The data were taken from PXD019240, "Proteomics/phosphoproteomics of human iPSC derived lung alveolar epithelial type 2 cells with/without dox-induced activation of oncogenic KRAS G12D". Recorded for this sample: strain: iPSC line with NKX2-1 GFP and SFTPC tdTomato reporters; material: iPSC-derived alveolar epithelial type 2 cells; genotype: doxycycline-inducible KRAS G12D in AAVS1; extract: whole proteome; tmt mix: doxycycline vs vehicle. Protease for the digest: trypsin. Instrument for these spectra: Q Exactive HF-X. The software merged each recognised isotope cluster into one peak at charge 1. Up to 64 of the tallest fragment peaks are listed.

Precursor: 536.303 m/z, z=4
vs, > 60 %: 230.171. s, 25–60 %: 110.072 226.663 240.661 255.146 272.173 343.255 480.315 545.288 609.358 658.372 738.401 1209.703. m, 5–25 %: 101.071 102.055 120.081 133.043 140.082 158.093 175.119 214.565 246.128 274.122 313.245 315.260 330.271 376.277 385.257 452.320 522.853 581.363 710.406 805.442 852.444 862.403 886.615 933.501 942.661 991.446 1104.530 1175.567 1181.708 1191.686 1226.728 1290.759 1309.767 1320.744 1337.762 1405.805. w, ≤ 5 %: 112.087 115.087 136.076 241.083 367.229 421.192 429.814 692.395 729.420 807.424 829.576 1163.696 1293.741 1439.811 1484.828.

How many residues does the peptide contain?
13 residues.

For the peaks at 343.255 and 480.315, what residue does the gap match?
The separation is 137.060, consistent with histidine (H) at residue mass 137.059.

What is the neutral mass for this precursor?
2141.183 Da = 4 × (m/z − 1.00728).

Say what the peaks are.
y1 at 175.119, y2 at 272.173, y3 at 385.257, y4 at 545.288, y5 at 658.372, y6 at 805.442, y7 at 933.501, y8 at 1290.759, b1 at 343.255, b2 at 480.315, b2++ at 240.661, b3 at 609.358, b4 at 738.401, b5 at 852.444, b6 at 1209.703, b7 at 1337.762, b8 at 1484.828, y1-NH3 at 158.093, y2-NH3 at 255.146, b6-H2O at 1191.686, b7-NH3 at 1320.744, a1 at 315.260, a2 at 452.320, a3 at 581.363, a4 at 710.406, a6 at 1181.708, a7 at 1309.767, int(LC[Carbamidomethyl]-CO) at 246.128, int(LC[Carbamidomethyl]) at 274.122, int(FLC[Carbamidomethyl]) at 421.192, Imm-Q at 101.071, Imm-E at 102.055, Imm-H at 110.072, Imm-R-NH3 at 112.087, Imm-F at 120.081, Imm-C(cam) at 133.043, tag ion at 230.171

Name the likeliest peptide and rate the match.
[TMT6plex]-LHEENK[TMT6plex]QFLC[Carbamidomethyl]IPR
Confidence: 99%
Close rivals: none

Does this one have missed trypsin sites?
Missed cleavage count: 1; located after K6.

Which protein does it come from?
Large subunit GTPase 1 homolog (LSG1, Q9H089), residues 103 to 115.

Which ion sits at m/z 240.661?
What appears at m/z 240.661 is b2++, namely the first 2 residues (LH), charge 2+.